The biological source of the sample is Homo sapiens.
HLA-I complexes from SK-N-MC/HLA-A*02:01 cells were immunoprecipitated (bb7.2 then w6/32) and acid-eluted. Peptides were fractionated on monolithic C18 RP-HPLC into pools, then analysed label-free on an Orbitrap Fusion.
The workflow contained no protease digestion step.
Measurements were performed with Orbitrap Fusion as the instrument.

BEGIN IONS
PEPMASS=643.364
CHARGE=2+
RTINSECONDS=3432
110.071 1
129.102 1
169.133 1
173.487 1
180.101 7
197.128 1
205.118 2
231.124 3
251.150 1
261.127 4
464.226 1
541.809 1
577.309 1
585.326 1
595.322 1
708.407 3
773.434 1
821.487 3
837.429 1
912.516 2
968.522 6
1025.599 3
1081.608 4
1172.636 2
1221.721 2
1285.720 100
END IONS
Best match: IM(+15.99)LSEKHLISV
Confidence: firm
Formula: C57H100N14O17S | Intensity explained: 81% | Backbone bonds with an ion: 5 of 10 | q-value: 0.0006 | Protein: SH3KBP1-binding protein 1 (SHKBP1, Q8TBC3) | Protein positions: 436-446 | Species: Homo sapiens | Observed mass: 1284.713 Da | Stretches of unproven order: S4-L8, S10-V11
Matched peaks:
205.118	y2
912.516	y8
1025.599	y9
1172.636	y10
261.127	b2
968.522	b8
1081.608	b9
197.128	b2-CH4SO
837.429	b7-H2O
1285.720	parent
110.071	imm H